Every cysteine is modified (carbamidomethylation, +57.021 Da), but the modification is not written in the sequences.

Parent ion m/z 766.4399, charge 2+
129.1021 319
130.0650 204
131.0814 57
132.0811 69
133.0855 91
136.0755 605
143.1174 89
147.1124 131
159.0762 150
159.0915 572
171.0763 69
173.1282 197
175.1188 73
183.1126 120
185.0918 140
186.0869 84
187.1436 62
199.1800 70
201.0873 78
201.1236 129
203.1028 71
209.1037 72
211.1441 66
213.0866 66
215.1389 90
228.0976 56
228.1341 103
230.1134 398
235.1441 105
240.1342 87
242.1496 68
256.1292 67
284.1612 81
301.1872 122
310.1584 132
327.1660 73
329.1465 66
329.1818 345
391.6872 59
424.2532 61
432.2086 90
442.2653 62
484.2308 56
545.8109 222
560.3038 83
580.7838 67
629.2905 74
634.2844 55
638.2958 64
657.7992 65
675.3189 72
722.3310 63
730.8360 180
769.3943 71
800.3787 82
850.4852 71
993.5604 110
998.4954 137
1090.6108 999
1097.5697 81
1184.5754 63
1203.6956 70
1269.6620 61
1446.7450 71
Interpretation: SAAVIPPISLSTTFK
Assignment confidence: fairly confident
Chemical formula: C71H118N16O21
Precursor mass error: -0.3 ppm
Share of listed intensity explained: 37%
From protein: cystathionine gamma-lyase (Cth, O97121)
Location: 26-40
Species: Drosophila melanogaster
Observed mass: 1530.865 Da
Explained peaks: 147.1124 y1 +K, 993.5604 y9, 1090.6108 y10 +P, 545.8109 y10^2+, 1203.6956 y11 +I, 159.0762 b2 +SA, 230.1134 b3 +A, 329.1818 b4 +V, 442.2653 b5 +I, 129.1021 y1-H2O, 424.2532 b5-H2O, 131.0814 a2, 301.1872 a4, 242.1496 internal AAV

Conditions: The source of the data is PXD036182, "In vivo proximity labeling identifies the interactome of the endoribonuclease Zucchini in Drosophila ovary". The sample is from Drosophila melanogaster. TurboID proximity labeling in Drosophila ovaries was used to map the proximal proteome of the piRNA biogenesis endoribonuclease Zucchini (Zuc). Biotinylated peptides from ovaries expressing Zuc-TurboID were compared with a control TurboID construct, here a nuclear export signal (NES) TurboID. Sample details: material: ovary; extract: streptavidin-enriched biotinylated peptides. Enzyme used for proteolysis: trypsin. The measurements used Orbitrap Eclipse as the mass spectrometer and HCD for fragmentation.